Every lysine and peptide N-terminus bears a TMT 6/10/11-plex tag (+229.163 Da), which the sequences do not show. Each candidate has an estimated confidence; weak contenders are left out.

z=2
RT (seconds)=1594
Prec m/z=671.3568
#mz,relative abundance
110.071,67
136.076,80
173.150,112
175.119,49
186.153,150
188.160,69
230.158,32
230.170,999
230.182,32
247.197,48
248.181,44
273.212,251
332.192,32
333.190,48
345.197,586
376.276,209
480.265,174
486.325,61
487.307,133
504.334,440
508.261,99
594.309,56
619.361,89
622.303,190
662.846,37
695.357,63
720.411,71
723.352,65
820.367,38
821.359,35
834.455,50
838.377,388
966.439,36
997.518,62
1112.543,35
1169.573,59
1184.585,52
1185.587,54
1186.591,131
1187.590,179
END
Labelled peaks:
376.28 → y1
504.33 → y2
619.36 → y3
720.41 → y4
834.46 → y5
997.52 → y6
345.20 → b1
508.26 → b2
622.30 → b3
723.35 → b4
838.38 → b5
966.44 → b6
486.33 → y2-H2O
487.31 → y2-NH3
820.37 → b5-H2O
821.36 → b5-NH3
480.27 → a2
594.31 → a3
695.36 → a4
662.85 → p-NH3^2
136.08 → Y immonium
230.17 → intact tag
Leading candidate: DYNTDQK 99%
Modifications: only the fixed ones
Precursor error: +0.9 ppm
Share of listed intensity explained: 73%
Bonds covered: 6 of 6
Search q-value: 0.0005
Protein match: Mitochondrial porin (KIW84_011940, A0A9D5BGC6)
Measured neutral mass: 1340.699 Da

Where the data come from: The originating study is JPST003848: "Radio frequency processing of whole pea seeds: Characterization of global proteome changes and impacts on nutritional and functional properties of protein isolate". Sample origin: Lathyrus oleraceus subsp. oleraceus. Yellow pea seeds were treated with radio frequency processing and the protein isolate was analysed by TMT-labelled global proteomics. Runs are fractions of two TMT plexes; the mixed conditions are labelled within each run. Sample conditions: material: seed protein isolate. Proteolysis was carried out with trypsin. Tandem mass spectra were obtained on Q Exactive by means of HCD fragmentation.